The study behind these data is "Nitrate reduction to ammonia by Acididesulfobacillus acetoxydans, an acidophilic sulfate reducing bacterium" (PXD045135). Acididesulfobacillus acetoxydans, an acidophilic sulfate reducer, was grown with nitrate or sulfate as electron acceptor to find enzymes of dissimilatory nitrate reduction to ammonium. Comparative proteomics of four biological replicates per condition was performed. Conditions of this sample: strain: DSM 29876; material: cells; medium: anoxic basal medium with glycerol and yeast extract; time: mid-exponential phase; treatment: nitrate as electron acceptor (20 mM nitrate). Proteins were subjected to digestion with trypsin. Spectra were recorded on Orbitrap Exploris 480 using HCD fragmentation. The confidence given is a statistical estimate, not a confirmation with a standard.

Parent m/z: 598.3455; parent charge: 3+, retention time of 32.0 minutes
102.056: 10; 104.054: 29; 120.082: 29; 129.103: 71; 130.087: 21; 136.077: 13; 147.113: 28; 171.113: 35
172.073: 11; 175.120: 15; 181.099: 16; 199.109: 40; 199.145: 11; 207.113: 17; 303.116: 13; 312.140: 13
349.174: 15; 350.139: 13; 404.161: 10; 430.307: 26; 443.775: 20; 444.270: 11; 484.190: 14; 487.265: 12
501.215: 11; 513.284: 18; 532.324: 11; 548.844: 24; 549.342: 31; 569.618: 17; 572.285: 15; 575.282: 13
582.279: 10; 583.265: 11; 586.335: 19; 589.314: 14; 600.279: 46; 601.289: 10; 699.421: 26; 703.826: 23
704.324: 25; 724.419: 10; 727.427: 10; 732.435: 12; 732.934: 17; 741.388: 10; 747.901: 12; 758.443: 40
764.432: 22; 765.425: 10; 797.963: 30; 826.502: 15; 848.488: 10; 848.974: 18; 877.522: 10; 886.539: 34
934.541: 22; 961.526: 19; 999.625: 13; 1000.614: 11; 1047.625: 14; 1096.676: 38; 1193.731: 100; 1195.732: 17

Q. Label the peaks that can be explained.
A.
102.056,imm E
104.054,imm M
129.103,y1-18
130.087,y1-17
147.113,y1
171.113,a2
172.073,NG internal
181.099,b2-18
199.109,b2
303.116,MNG internal
312.140,b3-18
404.161,TMNG internal
430.307,y4
443.775,y8(2+)
484.190,b5-17
501.215,b5
548.844,y10(2+)
549.342,y10(2+) isotope
572.285,a6
582.279,b6-18
583.265,b6-17
600.279,b6
732.435,y14(2+)
732.934,y14(2+) isotope
758.443,y7
797.963,y15(2+)
848.488,y16(2+)
886.539,y8
999.625,y9
1096.676,y10
1193.731,y11

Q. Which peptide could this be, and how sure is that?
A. PTMNGVPPLKAQEIGLK
Confidence in the match: 99%